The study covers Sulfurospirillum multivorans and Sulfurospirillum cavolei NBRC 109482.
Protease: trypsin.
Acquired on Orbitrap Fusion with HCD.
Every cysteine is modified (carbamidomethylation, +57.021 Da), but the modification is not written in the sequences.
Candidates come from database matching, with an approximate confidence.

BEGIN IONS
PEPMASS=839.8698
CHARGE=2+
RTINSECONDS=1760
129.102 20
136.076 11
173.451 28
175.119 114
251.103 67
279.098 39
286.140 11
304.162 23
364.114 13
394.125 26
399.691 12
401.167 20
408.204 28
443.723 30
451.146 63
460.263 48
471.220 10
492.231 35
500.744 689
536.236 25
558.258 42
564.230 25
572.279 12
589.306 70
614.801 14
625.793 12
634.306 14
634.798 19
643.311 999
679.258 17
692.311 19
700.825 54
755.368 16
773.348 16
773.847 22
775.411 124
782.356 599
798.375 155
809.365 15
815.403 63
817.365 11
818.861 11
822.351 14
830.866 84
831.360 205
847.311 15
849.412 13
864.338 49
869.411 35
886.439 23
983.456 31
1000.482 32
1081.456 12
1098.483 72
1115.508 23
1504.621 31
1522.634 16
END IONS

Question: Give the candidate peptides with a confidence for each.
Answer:
* DYDGIDNAPEERER (confidence 0.99)

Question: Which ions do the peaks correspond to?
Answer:
y11(2+)	643.311
y8(2+)	500.744
y13(2+)	782.356
parent-17(2+)	831.360
y6-17	798.375
y1	175.119
parent-18(2+)	830.866
y9-17	1098.483
y4	589.306
a2	251.103
b4	451.146
y6	815.403
y12(2+)	700.825
b8	864.338
y3	460.263
y9(2+)	558.258
b2	279.098
y7-17	869.411
y8-17(2+)	492.231
y8	1000.482
y8-17	983.456
b13	1504.621
y7(2+)	443.723
b3	394.125
a5	536.236
b5	564.230
y2	304.162
y9	1115.508
y7	886.439
y13-17(2+)	773.847
DGID internal	401.167
y11-17(2+)	634.798
y12-17(2+)	692.311
b6	679.258
y13-18(2+)	773.348
b8-17	847.311
y10(2+)	614.801
y11-18(2+)	634.306
y4-17	572.279
imm. Y	136.076
DGI internal	286.140

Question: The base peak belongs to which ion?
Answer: m/z 643.311 is labelled y11(2+), which refers to the last 11 residues (GIDNAPEERER), charge 2+.

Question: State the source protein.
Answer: Elongation factor Tu (tuf, A0AA86DX87, Sulfurospirillum multivorans), residues 46 to 59.

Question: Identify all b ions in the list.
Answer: b2, b3, b4, b5, b6, b8 and b13.